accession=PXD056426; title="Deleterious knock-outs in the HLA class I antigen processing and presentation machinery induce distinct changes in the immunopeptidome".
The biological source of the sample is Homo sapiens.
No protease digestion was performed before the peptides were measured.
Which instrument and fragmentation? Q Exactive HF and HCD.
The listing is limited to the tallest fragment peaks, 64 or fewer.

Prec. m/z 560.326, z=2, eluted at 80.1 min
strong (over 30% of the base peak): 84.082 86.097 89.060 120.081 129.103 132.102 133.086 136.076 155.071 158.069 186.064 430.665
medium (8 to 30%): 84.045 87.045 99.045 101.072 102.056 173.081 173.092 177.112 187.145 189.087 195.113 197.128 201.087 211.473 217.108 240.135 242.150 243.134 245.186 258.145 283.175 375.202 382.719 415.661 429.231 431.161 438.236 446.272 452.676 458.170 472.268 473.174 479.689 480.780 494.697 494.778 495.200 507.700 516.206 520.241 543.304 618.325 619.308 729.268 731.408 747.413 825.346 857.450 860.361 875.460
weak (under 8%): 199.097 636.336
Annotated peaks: 132.102 is y1 +L, 245.186 is y2 +I, 258.145 is b2 +KE, 520.241 is b4 +FD, 619.308 is b5 +V, 875.460 is b7 +KQ, 438.236 is b7^2+, 494.778 is b8^2+ +I, 240.135 is b2-H2O, 857.450 is b7-H2O, 429.231 is b7-H2O^2+, 84.045 is Imm-E-H2O, 84.082 is Imm-K-NH3, 86.097 is Imm-L/I, 101.072 is Imm-Q, 102.056 is Imm-E, 120.081 is Imm-F
Candidate: KEFDVKQIL (0.99)
Modifications: none | Chemical formula: C52H86N12O15 | Monoisotopic mass: 1118.6336 Da | Neutral mass: 1118.637 Da | Order not fixed by the main ion series: K1-E2, F3-D4, K6-Q7